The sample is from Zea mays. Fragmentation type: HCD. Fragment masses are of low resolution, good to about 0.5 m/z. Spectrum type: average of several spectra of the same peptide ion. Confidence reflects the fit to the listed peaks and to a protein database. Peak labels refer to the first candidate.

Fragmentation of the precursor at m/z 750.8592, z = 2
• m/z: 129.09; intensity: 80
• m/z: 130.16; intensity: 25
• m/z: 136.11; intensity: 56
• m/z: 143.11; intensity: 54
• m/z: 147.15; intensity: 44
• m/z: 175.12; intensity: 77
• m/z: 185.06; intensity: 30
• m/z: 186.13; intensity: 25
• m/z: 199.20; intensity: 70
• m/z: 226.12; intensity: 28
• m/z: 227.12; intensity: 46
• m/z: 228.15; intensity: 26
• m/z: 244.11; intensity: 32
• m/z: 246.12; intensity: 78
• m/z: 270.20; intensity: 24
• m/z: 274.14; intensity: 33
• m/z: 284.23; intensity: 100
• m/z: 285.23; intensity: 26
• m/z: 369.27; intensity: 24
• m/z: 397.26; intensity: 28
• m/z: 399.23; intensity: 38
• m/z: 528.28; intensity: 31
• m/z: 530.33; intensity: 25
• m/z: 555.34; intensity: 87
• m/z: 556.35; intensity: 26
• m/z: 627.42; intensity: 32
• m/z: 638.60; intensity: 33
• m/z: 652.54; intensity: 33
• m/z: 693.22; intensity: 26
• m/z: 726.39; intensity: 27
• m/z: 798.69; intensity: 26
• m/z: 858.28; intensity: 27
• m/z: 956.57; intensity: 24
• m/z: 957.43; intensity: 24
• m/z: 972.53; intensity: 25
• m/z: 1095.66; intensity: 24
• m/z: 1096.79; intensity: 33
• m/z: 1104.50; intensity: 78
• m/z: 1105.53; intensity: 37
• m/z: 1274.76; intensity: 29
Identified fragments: {"175.12": "y1", "199.20": "a2", "227.12": "b2", "284.23": "b3", "369.27": "a4", "397.26": "b4", "399.23": "y3", "528.28": "y4", "627.42": "y5", "1104.50": "y9", "1105.53": "y9 isotope", "1274.76": "y11"}
Shortlist:
- LLGISC[Carbamidomethyl]DDVESHR (confidence 0.99)
PTMs: carbamidomethylation on C6
Bonds covered: 7 of 12
Protein: 1-Cys peroxiredoxin PER1 (PER1, A2SZW8)
Location: 67-79